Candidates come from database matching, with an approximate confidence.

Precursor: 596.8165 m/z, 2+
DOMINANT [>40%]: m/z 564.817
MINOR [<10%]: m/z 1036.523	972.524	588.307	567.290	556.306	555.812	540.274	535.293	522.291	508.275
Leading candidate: RPTFRQM(ox)QL, probability 0.60
Neutral mass: 1191.618 Da
Marked peaks:
1036.523 y8
972.524 y8-CH4SO
564.817 p-CH4SO(2+)
588.307 p-NH3(2+)

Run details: Species sampled: Homo sapiens. The study implements ion mobility timsTOF mass spectrometry for immunopeptidomics of HLA-presented peptides and compares it with orbitrap-based immunopeptidomics on benign and malignant primary samples of solid tissue and hematological origin. Benign tissue immunopeptidomes were used to build reference databases and to identify tumor antigens. Sample conditions: extract: HLA ligand immunoaffinity purification; method: Orbitrap Fusion Lumos DDA. The analysis was done without digesting the sample with a protease. Fragmentation technique: CID.